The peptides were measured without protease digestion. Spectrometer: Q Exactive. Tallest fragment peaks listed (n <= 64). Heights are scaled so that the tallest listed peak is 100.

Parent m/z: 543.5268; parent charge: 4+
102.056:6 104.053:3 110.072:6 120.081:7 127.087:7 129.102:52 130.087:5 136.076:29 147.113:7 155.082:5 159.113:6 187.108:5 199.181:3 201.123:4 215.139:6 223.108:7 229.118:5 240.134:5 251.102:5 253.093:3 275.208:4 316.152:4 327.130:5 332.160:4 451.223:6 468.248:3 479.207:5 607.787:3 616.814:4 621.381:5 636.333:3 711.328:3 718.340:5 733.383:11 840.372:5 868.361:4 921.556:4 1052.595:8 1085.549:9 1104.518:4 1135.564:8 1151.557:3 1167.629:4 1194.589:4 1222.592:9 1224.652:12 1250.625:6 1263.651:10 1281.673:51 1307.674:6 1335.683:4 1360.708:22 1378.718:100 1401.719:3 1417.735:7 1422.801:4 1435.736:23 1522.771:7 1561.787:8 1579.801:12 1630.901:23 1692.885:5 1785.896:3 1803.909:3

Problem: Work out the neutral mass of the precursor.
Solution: 2170.078 Da, from (m/z − 1.00728) × 4.

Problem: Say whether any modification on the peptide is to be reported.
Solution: Nope.

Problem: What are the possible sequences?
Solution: YSVELGSGPGGDMTAKMSKKK
Probability correct: 99%

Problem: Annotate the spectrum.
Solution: [(147.113, "y1"), (275.208, "y2"), (621.381, "y5"), (921.556, "y8"), (1052.595, "y9"), (1167.629, "y10"), (1224.652, "y11"), (1281.673, "y12"), (1378.718, "y13"), (1435.736, "y14"), (1522.771, "y15"), (1579.801, "y16"), (1692.885, "y17"), (251.102, "b2"), (479.207, "b4"), (129.102, "y1-18"), (130.087, "y1-17"), (1263.651, "y12-18"), (1360.708, "y13-18"), (1417.735, "y14-18"), (1561.787, "y16-18"), (1803.909, "y18-18"), (332.160, "b3-18"), (718.340, "b7-18"), (223.108, "a2"), (127.087, "internal GP-28"), (155.082, "internal GP"), (159.113, "internal SV-28"), (187.108, "internal SV"), (201.123, "internal VE-28"), (229.118, "internal VE"), (316.152, "internal SVE"), (327.130, "internal PGGD"), (102.056, "imm. E"), (104.053, "imm. M"), (136.076, "imm. Y")]

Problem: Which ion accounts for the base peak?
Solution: Ion: y13. m/z: 1378.718. Corresponds to the last 13 residues (PGGDMTAKMSKKK), charge 1+.